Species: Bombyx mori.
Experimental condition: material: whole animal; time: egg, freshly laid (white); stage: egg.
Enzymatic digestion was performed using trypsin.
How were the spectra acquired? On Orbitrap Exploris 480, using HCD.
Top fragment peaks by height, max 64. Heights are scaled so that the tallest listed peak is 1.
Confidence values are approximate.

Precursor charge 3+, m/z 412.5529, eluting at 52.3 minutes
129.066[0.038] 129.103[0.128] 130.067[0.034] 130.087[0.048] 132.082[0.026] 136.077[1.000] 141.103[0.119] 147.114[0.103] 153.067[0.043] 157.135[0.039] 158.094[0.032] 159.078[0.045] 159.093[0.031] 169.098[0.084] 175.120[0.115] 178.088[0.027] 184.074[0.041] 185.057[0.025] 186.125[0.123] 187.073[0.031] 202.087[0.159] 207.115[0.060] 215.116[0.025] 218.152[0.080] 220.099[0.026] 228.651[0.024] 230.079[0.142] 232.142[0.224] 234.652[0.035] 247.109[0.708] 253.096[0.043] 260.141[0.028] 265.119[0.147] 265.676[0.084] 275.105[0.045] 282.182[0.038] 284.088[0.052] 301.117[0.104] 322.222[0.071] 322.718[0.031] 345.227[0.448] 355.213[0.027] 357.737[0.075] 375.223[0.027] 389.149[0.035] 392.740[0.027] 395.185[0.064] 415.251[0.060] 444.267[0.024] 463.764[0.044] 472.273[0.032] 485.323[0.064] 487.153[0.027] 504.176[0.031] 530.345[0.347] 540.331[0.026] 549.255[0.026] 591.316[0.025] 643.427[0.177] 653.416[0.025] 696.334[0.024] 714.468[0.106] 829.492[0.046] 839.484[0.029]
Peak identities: 175.12 [y1 +R], 232.14 [y2 +G], 345.23 [y3 +L], 530.35 [y4 +K[+57.0215]], 265.68 [y4++], 643.43 [y5 +L], 322.22 [y5++], 714.47 [y6 +A], 357.74 [y6++], 829.49 [y7 +D], 415.25 [y7++], 472.27 [y8++ +N], 158.09 [y1-NH3], 215.12 [y2-NH3], 463.76 [y8-NH3++], 275.11 [b2-H2O], 389.15 [b3-H2O], 504.18 [b4-H2O], 265.12 [a2], 159.08 [int. DA-CO], 187.07 [int. DA], 230.08 [int. ND], 301.12 [int. NDA], 136.08 [imm. Y]
Candidate peptides:
1. EYNDALK[+57.0215]LGR | good
Modified residues: carbamidomethylation on K7; Molecular formula: C53H86N16O18; Precursor error: +5.1 ppm; Cleavages seen: 8 of 9; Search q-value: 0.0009; Protein: Low molecular mass lipoprotein 4 (LP4, Q00801); Organism: Bombyx mori